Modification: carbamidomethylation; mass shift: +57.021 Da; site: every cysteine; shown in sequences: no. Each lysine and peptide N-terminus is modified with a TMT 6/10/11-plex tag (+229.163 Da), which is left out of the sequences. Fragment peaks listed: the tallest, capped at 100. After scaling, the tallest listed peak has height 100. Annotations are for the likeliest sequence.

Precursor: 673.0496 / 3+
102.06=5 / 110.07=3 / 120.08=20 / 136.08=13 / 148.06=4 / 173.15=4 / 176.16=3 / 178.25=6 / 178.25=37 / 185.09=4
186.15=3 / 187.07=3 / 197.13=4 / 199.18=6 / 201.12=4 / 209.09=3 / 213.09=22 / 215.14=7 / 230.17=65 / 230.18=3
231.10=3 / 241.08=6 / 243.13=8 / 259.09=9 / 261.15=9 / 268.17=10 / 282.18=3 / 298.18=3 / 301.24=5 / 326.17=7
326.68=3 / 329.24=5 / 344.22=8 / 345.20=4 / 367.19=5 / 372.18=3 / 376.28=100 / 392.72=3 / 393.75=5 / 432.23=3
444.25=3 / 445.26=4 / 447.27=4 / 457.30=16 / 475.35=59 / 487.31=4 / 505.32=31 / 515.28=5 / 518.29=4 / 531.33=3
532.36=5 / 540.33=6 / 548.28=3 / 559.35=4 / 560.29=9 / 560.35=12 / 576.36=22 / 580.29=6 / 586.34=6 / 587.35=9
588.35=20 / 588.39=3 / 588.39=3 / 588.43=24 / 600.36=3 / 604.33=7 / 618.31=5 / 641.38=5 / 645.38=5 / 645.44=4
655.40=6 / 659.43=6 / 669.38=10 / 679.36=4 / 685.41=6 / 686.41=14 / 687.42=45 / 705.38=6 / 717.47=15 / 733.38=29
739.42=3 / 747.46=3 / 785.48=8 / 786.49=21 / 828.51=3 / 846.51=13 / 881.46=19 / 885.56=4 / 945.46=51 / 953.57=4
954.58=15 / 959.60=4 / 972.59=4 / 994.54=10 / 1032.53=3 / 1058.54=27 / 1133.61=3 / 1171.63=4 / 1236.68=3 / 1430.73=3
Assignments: y1 = 376.28, tag ion = 230.17, y2 = 475.35, b6 = 945.46, b4 = 733.38, b7 = 1058.54, y3 = 588.43, b6-CH4SO = 881.46, b2 = 457.30, y4 = 717.47, y5 = 846.51, b4-CH4SO = 669.38, b7-CH4SO = 994.54, internal PDL = 326.17, b3 = 604.33, b3-CH4SO = 540.33, a4 = 705.38, imm. E = 102.06, a1 = 301.24, b1 = 329.24, y6 = 959.60, b8 = 1171.63, b9-CH4SO = 1236.68, internal LEE = 372.18, y5-H2O = 828.51
Peptide: VQM[+15.9949]EPDLLEEIVK (0.99)
Modifications: oxidation on M3 | Elemental formula: C84[13C]8H155N17[15N]2O28S | Calculated mass: 2016.1219 Da | Bonds covered: 11 of 12 | Source protein: Cobalamin synthesis protein P47K (Dhaf_1916, B8FR41) | Residues: 314-326 | Order not shown by the fragments: P5-D6

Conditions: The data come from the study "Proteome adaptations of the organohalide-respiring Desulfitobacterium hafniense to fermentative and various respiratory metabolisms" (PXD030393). Species of origin: Desulfitobacterium hafniense DCB-2. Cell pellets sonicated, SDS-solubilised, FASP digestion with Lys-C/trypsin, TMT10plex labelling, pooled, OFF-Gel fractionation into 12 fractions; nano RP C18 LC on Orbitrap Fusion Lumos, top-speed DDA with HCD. The sample: strain: DCB-2; material: cells; extract: OFF-Gel peptide fraction; fraction: 01. Cleavage enzyme: trypsin. Instrument used: Orbitrap Fusion Lumos. Fragmentation used: HCD.